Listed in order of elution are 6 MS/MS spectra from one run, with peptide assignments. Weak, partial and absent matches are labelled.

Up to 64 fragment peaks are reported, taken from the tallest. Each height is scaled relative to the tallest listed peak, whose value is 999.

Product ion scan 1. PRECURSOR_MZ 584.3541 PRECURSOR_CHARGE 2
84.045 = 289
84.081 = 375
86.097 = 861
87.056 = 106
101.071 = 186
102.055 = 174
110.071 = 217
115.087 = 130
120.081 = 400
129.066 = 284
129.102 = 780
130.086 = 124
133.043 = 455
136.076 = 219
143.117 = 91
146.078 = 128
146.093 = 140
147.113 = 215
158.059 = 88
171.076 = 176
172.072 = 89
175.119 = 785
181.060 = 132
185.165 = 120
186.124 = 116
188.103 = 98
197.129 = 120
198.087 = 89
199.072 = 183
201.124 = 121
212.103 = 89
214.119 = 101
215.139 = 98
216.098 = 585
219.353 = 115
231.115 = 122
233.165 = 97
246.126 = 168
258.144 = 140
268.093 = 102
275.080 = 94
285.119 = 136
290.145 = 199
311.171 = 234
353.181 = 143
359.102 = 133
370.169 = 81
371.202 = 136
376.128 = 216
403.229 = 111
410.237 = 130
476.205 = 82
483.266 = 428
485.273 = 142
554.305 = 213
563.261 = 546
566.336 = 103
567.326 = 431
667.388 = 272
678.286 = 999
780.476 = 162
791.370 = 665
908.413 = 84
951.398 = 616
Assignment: ASARILAPPGGR as its M+2 isotope
Confidence: 70%
Competing matches: another sequence or form 30%
Explained peaks: [(86.10, "L/I immonium"), (175.12, "y1"), (483.27, "y5"), (667.39, "y7"), (554.31, "y6"), (780.48, "b8"), (212.10, "b3-H2O")]

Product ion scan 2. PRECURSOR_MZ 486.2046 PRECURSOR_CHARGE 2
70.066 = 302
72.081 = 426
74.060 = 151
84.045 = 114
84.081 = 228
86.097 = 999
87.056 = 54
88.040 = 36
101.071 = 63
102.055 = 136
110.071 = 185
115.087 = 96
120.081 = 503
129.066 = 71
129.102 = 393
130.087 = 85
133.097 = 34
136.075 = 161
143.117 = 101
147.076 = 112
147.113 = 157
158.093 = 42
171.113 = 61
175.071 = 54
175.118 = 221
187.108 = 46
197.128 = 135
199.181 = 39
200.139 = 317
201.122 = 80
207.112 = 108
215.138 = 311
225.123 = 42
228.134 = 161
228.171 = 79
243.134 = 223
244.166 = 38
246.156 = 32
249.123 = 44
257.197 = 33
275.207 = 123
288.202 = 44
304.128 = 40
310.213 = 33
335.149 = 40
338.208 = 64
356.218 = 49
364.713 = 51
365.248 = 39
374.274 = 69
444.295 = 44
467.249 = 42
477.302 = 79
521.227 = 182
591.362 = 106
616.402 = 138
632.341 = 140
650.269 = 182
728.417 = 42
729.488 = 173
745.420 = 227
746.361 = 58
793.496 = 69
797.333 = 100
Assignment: SSFEWC(+57.02)R
Confidence: 85%
Competing matches: another sequence or form 15%
Mods: carbamidomethylation on C6 | Chemical formula: C42H58N12O13S | Share of listed intensity explained: 20% | Cleavages seen: 5 of 6 | Protein: F-box only protein 2 (FBXO2, Q9UK22) | Location: 171-177
Explained peaks: [(120.08, "F immonium"), (175.12, "y1"), (650.27, "y4"), (521.23, "y3"), (102.06, "E immonium"), (84.05, "E-H2O immonium"), (147.08, "a2"), (797.33, "y5"), (175.07, "b2"), (158.09, "y1-NH3"), (335.15, "y2"), (304.13, "b3-H2O")]

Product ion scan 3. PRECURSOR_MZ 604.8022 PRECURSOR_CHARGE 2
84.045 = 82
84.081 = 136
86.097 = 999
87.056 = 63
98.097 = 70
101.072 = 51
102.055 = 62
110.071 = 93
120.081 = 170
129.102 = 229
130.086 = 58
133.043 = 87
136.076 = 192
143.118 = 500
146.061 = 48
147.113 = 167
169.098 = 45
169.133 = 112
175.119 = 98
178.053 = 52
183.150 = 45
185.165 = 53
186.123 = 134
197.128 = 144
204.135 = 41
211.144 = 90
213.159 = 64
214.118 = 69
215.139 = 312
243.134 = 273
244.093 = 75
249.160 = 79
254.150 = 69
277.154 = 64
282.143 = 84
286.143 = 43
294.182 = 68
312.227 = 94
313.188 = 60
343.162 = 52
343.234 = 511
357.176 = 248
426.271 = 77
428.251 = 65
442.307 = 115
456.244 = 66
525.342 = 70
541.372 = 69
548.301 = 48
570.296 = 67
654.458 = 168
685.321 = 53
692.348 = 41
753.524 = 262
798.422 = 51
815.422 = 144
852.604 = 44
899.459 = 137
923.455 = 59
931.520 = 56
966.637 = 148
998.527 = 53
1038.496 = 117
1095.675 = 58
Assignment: (+57.02)-IDC(+57.02)NLLEFK
Confidence: 50%
Competing matches: another sequence or form 50%
Explained peaks: [(86.10, "L/I immonium"), (143.12, "a1"), (129.10, "y1-H2O"), (120.08, "F immonium"), (147.11, "y1"), (84.08, "K-NH3 immonium"), (1038.50, "y8"), (133.04, "C(cam) immonium"), (84.05, "E-H2O immonium"), (294.18, "y2"), (277.15, "y2-NH3"), (87.06, "N immonium"), (102.06, "E immonium"), (923.46, "y7"), (130.09, "y1-NH3"), (286.14, "b2")]

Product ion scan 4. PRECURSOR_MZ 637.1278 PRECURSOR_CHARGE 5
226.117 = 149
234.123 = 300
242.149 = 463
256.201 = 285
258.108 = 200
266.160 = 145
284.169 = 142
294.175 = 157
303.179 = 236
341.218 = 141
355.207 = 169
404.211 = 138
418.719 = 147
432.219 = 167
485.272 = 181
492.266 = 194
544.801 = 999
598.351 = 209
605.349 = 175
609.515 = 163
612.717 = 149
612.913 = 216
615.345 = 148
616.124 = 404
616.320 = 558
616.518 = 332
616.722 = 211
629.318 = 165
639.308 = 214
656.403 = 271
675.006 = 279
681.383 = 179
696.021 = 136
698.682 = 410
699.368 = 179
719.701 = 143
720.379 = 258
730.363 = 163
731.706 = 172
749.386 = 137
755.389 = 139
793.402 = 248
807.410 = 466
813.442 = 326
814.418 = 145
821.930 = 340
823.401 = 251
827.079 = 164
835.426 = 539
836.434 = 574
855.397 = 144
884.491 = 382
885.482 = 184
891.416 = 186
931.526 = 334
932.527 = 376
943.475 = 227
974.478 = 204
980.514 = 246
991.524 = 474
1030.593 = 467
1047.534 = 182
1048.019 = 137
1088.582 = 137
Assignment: KVADALTNAVAH(+57.02)VDDMPNALSALSDLHAHK
Confidence: 20%
Competing matches: KVADALTNAVAHVDDM(+57.02)PNALSALSDLHAHK 10%; another sequence or form 70%
The peaks do not settle the modification site.
Explained peaks under the best match: [(616.32, "b12-NH3 2+"), (991.52, "y9"), (807.41, "y7"), (242.15, "int(AVA)"), (884.49, "b9"), (813.44, "b8"), (720.38, "y6"), (303.18, "y5 2+"), (598.35, "b6"), (258.11, "int(ADA)"), (492.27, "y4"), (485.27, "b5"), (681.38, "b7-H2O"), (605.35, "y5"), (355.21, "y3"), (266.16, "y2-H2O"), (284.17, "y2"), (404.21, "y7 2+")]

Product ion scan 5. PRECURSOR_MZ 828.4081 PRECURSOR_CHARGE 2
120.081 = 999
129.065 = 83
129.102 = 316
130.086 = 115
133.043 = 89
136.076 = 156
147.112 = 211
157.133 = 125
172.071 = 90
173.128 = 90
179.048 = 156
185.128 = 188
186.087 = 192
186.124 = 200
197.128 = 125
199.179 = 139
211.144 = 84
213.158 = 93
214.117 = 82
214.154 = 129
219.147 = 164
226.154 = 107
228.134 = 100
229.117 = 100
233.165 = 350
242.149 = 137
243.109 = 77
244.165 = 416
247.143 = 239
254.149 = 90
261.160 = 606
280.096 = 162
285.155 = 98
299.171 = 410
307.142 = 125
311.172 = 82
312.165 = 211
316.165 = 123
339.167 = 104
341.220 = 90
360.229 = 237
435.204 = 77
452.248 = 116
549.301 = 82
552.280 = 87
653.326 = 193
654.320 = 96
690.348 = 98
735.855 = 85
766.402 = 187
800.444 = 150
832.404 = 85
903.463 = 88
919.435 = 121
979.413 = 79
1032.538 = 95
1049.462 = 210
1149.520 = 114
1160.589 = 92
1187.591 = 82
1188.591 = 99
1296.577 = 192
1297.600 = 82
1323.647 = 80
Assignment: FLVFVAN(+0.98)FDENDPK
Confidence: 40%
Competing matches: FLVFVANFDEN(+0.98)DPK 30%; FLVFVANFDENDPK as its M+1 isotope 10%; another sequence or form 20%
Explained peaks under the best match: [(120.08, "F immonium"), (261.16, "b2"), (244.17, "y2"), (233.17, "a2"), (129.10, "y1-H2O"), (360.23, "b3"), (147.11, "y1"), (1296.58, "y11"), (130.09, "y1-NH3"), (1149.52, "y10"), (226.15, "y2-H2O"), (1297.60, "b11"), (979.41, "y8")]

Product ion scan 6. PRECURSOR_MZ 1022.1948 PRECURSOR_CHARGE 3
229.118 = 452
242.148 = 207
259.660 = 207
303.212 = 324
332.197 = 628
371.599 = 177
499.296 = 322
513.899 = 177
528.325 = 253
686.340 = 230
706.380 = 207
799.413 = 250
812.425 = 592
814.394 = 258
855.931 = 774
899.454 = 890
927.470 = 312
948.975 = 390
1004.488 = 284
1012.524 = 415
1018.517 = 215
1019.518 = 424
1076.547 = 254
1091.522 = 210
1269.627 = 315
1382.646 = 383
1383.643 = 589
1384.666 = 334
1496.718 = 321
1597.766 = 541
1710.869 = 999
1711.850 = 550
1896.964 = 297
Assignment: VELSEQQLQLWPSDVDK(+57.02)LSPTDNLPR
Confidence: 30%
Competing matches: VELSEQQLQLWPSDVD(+57.02)KLSPTDNLPR 10%; another sequence or form 60%
The peaks do not settle the modification site.
Explained peaks under the best match: [(1710.87, "y15"), (899.45, "y8"), (855.93, "y15 2+"), (812.43, "y7"), (229.12, "b2"), (1012.52, "y9"), (948.98, "y16 2+"), (499.30, "y4"), (927.47, "b8"), (1896.96, "y16"), (814.39, "b7"), (686.34, "b6"), (1018.52, "b17-NH3 2+"), (706.38, "y12 2+"), (242.15, "int(QL)")]

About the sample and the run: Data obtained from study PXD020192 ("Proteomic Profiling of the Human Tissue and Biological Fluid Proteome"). Taxonomy: Homo sapiens. Sample conditions: material: medulla oblongata; clinical group: normal. The proteins underwent trypsin digestion. Fragmentation was carried out by HCD, with Q Exactive HF as the instrument.